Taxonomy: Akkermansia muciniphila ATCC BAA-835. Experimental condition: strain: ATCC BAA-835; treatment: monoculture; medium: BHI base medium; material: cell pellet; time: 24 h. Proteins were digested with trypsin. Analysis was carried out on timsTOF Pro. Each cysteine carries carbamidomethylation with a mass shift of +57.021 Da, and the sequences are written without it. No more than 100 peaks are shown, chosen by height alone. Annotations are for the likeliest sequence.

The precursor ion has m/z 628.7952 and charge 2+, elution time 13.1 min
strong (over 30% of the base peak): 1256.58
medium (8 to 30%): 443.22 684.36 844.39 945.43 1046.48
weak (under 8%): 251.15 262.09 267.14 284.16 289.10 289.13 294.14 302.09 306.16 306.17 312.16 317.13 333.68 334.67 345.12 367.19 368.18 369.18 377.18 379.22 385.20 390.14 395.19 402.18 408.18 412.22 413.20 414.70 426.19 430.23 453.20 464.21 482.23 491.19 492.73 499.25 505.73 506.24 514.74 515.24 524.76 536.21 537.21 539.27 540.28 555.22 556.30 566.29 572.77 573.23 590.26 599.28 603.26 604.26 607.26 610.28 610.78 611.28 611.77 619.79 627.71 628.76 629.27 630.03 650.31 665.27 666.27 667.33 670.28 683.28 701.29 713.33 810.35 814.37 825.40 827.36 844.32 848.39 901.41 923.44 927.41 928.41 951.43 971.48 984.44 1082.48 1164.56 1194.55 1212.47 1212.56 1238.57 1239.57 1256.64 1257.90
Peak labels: 306.16: y2 +MR | 443.22: y3 +H | 556.30: y4 +L | 684.36: y5 +Q | 844.39: y6 +C | 945.43: y7 +T | 1046.48: y8 +T | 312.16: b3 +[Gln->pyro-Glu]-QVT | 413.20: b4 +T | 573.23: b5 +C | 701.29: b6 +Q | 814.37: b7 +L | 951.43: b8 +H | 1082.48: b9 +M | 289.13: y2-NH3 | 426.19: y3-NH3 | 539.27: y4-NH3 | 667.33: y5-NH3 | 827.36: y6-NH3 | 514.74: y8-H2O^2 | 294.14: b3-H2O | 395.19: b4-H2O | 555.22: b5-H2O | 683.28: b6-H2O | 284.16: a3 | 385.20: a4 | 923.44: a8 | 619.79: parent-H2O^2 | 1256.58: parent | 289.10: int(CQ) | 390.14: int(TCQ) | 491.19: int(TTCQ)
Top hit: [Gln->pyro-Glu]-QVTTCQLHMR (confidence 0.99)
Formula: C51H85N17O16S2; Monoisotopic mass: 1255.5802 Da; Precursor mass error: -3.4 ppm; Explained intensity: 79%; Observed mass: 1255.576 Da; Residues the ladder does not order: Q1-V2